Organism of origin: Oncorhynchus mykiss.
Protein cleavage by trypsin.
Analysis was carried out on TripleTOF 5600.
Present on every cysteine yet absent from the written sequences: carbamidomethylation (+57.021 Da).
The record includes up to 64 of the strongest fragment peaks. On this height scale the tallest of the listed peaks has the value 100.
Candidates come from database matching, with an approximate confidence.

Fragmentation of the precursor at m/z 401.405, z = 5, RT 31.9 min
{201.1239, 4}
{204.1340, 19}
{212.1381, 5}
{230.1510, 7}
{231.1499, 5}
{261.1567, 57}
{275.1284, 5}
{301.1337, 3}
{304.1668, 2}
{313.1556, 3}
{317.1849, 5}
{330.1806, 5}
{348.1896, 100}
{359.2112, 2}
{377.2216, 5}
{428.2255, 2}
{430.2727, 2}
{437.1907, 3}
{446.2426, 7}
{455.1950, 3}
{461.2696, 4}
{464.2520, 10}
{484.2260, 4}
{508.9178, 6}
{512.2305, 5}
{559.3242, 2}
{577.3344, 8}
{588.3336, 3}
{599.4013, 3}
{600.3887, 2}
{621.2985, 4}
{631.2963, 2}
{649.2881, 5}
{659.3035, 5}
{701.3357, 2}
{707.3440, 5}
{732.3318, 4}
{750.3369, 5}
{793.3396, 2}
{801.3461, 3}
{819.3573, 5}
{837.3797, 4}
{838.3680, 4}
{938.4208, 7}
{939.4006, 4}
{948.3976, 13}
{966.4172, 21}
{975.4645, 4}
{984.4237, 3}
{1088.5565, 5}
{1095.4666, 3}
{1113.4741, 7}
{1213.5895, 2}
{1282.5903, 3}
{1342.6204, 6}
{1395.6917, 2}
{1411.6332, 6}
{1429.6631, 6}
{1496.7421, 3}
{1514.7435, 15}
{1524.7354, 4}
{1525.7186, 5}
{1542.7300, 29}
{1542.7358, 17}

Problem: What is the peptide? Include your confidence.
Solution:
* LSTKFPNYHHTSEISGGK, 0.99

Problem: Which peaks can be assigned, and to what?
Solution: 201.1239 (b2), 204.1340 (y2), 212.1381 (TK-H2O internal), 230.1510 (TK internal), 261.1567 (y3), 317.1849 (STK internal), 330.1806 (y4-H2O), 348.1896 (y4), 359.2112 (TKF-H2O internal), 377.2216 (TKF internal), 430.2727 (b4), 461.2696 (y5), 464.2520 (STKF internal), 559.3242 (b5-H2O), 577.3344 (b5), 649.2881 (PNYHH internal), 707.3440 (b12(2+)), 750.3369 (PNYHHT internal), 1088.5565 (b9), 1395.6917 (b12-H2O), 1514.7435 (a13), 1524.7354 (b13-H2O), 1525.7186 (b13-NH3), 1542.7358 (b13)

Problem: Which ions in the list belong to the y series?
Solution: y2, y3, y4 and y5.

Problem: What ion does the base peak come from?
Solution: Ion: y4. m/z: 348.1896. Corresponds to the last 4 residues (SGGK), charge 1+.

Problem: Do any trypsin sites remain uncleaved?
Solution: 1 missed, following K4.

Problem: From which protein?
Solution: Fatty acid binding protein 6, ileal (gastrotropin) (A0A8C7QGC9), residues 129 to 146; number of other genes with the same peptide: 2.